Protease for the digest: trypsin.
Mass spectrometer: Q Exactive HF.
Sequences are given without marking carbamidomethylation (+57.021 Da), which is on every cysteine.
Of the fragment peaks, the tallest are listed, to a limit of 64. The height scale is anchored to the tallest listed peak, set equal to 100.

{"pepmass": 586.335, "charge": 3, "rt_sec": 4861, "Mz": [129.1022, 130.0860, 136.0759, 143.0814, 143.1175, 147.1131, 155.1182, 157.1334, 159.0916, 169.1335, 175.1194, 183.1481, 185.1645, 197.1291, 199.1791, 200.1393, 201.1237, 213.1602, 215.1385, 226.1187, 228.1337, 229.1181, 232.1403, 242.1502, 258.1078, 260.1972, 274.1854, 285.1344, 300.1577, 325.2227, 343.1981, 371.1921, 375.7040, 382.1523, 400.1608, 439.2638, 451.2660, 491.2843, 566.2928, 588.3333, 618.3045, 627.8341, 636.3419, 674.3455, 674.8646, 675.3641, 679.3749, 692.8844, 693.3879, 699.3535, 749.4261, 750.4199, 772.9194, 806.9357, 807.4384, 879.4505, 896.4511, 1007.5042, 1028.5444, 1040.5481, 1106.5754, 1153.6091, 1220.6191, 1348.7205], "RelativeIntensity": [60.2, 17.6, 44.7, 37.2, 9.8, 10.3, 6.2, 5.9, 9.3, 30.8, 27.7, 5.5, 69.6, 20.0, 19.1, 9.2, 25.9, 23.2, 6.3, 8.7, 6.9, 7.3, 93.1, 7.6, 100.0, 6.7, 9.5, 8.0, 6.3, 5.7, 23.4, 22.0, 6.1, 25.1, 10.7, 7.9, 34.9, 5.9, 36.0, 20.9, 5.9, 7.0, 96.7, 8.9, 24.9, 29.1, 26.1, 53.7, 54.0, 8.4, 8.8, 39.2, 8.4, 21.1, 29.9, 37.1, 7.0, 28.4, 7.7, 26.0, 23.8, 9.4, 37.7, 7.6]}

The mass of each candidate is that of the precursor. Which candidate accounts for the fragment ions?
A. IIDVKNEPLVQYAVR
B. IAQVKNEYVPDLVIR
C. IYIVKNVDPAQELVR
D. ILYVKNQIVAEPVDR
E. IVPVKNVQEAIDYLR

Candidate E: IVPVKNVQEAIDYLR. Totals of matched b and y ions: 3 for A, 1 for B, 2 for C, 1 for D and 14 for E.

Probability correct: 99%
Peak assignments:
immonium Y: 136.0759
y1: 175.1194
a2: 185.1645
b2: 213.1602
int. PVK: 325.2227
y6 2+: 375.7040
int. PVKN: 439.2638
y3: 451.2660
y4: 566.2928
y11 2+: 674.8646
y11 2+ 13C: 675.3641
y5: 679.3749
y6: 750.4199
y13 2+: 772.9194
y7: 879.4505
y8: 1007.5042
y9: 1106.5754
y10: 1220.6191
y11: 1348.7205